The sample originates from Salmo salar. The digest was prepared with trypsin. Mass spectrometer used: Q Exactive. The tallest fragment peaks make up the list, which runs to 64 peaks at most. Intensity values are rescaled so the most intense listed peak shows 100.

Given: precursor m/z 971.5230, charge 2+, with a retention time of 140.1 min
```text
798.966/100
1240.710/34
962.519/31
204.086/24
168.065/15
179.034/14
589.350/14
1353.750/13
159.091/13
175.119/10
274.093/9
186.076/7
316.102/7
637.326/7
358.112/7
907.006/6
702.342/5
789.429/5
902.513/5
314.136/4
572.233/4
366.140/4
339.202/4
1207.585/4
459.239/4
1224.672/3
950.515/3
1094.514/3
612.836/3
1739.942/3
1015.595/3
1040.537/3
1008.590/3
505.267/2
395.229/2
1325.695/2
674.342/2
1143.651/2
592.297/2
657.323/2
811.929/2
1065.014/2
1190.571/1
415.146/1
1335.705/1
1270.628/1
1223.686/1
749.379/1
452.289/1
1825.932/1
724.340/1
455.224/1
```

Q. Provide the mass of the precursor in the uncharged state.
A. From (m/z − 1.00728) × 2 we get 1941.031 Da.

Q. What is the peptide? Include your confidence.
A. ETDSRIPQLIAEIMGLR
Confidence: high

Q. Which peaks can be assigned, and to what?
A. y1 = 175.119, y5 = 589.350, y7 = 789.429, y8 = 902.513, y9 = 1015.595, y10 = 1143.651, y11 = 1240.710, y14++ = 798.966, y16++ = 907.006, b6 = 702.342, b9 = 1040.537, b11++ = 612.836, y4-NH3 = 459.239, y11-NH3 = 1223.686, b4-H2O = 415.146, b5-NH3 = 572.233, b8-H2O++ = 455.224, prec-H2O++ = 962.519, int(IPQ) = 339.202, int(IPQL) = 452.289